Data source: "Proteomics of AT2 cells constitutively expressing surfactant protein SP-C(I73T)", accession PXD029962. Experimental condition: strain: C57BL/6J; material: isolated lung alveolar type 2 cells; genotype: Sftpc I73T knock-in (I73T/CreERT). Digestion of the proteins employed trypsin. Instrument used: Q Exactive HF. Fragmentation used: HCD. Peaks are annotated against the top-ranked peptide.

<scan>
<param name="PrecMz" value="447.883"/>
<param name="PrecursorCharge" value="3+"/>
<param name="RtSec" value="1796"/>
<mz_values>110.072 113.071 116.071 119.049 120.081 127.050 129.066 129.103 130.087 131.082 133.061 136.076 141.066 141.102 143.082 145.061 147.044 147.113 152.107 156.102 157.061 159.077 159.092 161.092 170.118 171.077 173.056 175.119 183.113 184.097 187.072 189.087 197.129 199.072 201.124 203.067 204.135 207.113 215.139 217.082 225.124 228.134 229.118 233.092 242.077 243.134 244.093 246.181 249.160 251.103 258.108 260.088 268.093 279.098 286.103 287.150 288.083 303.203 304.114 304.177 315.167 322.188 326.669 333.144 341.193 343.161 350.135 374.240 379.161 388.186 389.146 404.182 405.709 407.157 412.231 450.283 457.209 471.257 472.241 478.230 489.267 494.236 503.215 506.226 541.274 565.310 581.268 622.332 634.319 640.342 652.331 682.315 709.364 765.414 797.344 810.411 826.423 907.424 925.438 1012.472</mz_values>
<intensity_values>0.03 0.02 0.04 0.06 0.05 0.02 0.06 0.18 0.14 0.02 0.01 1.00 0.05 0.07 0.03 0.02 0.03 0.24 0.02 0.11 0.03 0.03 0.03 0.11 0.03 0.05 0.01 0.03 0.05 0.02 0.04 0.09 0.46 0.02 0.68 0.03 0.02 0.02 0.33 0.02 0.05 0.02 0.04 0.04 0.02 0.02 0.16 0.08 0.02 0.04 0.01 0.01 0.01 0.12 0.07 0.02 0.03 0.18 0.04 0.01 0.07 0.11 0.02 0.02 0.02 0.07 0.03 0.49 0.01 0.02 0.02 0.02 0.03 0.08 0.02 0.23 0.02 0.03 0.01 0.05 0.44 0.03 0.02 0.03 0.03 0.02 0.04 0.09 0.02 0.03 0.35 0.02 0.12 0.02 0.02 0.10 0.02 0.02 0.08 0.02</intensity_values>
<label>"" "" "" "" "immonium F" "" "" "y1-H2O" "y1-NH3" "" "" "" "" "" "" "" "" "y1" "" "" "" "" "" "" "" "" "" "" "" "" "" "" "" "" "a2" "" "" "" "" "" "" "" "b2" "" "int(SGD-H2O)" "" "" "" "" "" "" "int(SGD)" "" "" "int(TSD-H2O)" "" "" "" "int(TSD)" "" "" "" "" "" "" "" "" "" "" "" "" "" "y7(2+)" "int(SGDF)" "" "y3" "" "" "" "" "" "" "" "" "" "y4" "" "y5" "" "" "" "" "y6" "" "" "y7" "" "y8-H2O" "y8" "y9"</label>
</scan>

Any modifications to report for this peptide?
No reportable modification.

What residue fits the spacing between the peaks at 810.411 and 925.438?
The match is aspartate (D): gap 115.027, residue mass 115.027.

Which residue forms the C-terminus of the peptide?
K, lysine.

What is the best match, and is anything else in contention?
* DITSDTSGDFRK	firm, 99%

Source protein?
Annexin A1 (Anxa1, P10107), residues 167 to 178.